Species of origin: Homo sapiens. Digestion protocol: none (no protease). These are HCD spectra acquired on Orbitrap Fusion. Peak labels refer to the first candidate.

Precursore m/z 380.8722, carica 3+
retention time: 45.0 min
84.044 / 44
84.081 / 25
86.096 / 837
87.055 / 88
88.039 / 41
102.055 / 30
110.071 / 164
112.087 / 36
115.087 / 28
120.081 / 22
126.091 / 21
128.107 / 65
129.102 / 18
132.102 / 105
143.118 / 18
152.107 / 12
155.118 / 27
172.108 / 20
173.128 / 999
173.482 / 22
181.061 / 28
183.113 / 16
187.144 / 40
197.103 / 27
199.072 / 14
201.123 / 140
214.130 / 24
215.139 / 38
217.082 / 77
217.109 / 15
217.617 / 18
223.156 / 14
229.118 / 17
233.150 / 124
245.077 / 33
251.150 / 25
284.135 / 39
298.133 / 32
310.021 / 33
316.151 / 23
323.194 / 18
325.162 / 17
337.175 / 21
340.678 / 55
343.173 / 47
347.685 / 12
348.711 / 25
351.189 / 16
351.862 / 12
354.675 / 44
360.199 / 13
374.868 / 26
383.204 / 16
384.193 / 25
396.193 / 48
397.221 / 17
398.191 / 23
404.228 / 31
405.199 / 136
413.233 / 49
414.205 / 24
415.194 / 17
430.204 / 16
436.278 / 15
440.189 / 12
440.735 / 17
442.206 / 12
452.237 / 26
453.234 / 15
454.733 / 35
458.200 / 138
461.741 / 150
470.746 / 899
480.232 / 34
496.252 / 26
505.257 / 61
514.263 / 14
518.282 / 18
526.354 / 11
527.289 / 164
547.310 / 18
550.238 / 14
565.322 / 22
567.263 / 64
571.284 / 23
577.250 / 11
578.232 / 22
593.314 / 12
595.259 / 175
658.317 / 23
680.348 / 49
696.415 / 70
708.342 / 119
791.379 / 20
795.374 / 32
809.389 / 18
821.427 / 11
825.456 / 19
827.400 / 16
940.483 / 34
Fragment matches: y1 = 132.102; y2 = 233.150; y6 = 696.415; y6^2+ = 348.711; y7 = 825.456; y7^2+ = 413.233; y8 = 940.483; y8^2+ = 470.746; y9^2+ = 527.289; y9^3+ = 351.862; b2 = 201.123; b3 = 316.151; b6 = 658.317; b7 = 795.374; b7^2+ = 398.191; b8^2+ = 454.733; b9^2+ = 505.257; y2-18 = 215.139; y7-18^2+ = 404.228; y8-18^2+ = 461.741; y9-18^2+ = 518.282; b2-18 = 183.113; b9-18^2+ = 496.252; a2 = 173.128; prec-18^3+ = 374.868; GR internal = 214.130; DE-28 internal = 217.082; HL-28 internal = 223.156; LD internal = 229.118; DE internal = 245.077; HL internal = 251.150; EGR-18 internal = 325.162; EGR internal = 343.173; GRH internal = 351.189; DEGR internal = 458.200; EGRH internal = 480.232; Imm-E-18 = 84.044; Imm-L/I = 86.096; Imm-D = 88.039; Imm-E = 102.055; Imm-H = 110.071; Imm-R-17 = 112.087
Plausible peptides:
* SLDEGRHLTL (0.99)
PTMs: none; Calculated mass: 1139.5935 Da; Precursor mass error: +1.1 ppm; Intensity explained: 73%; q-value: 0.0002; Protein: Roquin-2 (RC3H2, Q9HBD1); Species: Homo sapiens; Measured neutral mass: 1139.595 Da; Residues whose order the peaks leave open: G5-R6